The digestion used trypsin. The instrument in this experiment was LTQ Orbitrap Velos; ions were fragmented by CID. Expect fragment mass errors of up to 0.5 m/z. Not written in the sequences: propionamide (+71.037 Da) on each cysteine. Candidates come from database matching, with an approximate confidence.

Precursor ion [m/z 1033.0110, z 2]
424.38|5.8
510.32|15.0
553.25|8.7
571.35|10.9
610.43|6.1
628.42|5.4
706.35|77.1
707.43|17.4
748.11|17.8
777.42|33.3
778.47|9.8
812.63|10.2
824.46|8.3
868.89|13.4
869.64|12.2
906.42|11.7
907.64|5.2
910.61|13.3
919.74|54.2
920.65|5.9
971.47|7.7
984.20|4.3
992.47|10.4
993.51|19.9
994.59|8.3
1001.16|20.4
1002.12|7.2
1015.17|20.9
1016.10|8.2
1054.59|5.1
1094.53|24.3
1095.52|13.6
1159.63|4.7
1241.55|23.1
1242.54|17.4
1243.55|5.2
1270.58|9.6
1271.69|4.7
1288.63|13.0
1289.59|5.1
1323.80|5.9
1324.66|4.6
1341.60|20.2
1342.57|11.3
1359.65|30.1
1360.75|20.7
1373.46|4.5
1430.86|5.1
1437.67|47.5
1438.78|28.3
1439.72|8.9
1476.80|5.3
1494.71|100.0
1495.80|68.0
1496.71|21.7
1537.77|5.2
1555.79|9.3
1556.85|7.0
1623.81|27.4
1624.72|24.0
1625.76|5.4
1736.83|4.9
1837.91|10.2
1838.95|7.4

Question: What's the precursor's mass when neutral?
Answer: Mass (neutral) 2064.007 Da, computed as (m/z − 1.00728) × 2.

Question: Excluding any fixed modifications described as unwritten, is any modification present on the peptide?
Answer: Yes, it has oxidation on M9.

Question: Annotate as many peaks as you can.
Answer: 510.32 y4, 706.35 y6, 777.42 y7, 906.42 y8, 993.51 y9, 1094.53 y10, 1241.55 y11, 1437.67 y13, 1494.71 y14, 748.11 y14^2+, 1623.81 y15, 812.63 y15^2+, 1736.83 y16, 868.89 y16^2+, 1837.91 y17, 919.74 y17^2+, 571.35 b5, 628.42 b6, 824.46 b8, 971.47 b9, 1159.63 b11, 1288.63 b12, 1359.65 b13, 1555.79 b15, 1476.80 y14-18, 910.61 y17-18^2+, 424.38 b4-18, 553.25 b5-18, 610.43 b6-18, 1054.59 b10-18, 1270.58 b12-18, 1341.60 b13-18, 1537.77 b15-18, 778.47 y7 isotope, 994.59 y9 isotope, 1095.52 y10 isotope, 1242.54 y11 isotope, 1289.59 b12 isotope, 1360.75 b13 isotope, 1438.78 y13 isotope, 1495.80 y14 isotope, 1556.85 b15 isotope, 1624.72 y15 isotope, 1838.95 y17 isotope

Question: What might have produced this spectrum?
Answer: VQTLEGPVM[+15.9949]TSEAPVSFEK - 99%

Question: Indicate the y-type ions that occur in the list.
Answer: y4, y6, y7, y8, y9, y10, y11, y13, y14, y15, y16 and y17.

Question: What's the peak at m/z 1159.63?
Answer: m/z 1159.63 is assigned as b11, that is, the first 11 residues (VQTLEGPVMTS), charge 1+.

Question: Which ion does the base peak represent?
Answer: The signal at m/z 1494.71 is annotated y14: the last 14 residues (GPVMTSEAPVSFEK), charge 1+.

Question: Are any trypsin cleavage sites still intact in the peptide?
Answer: It has none.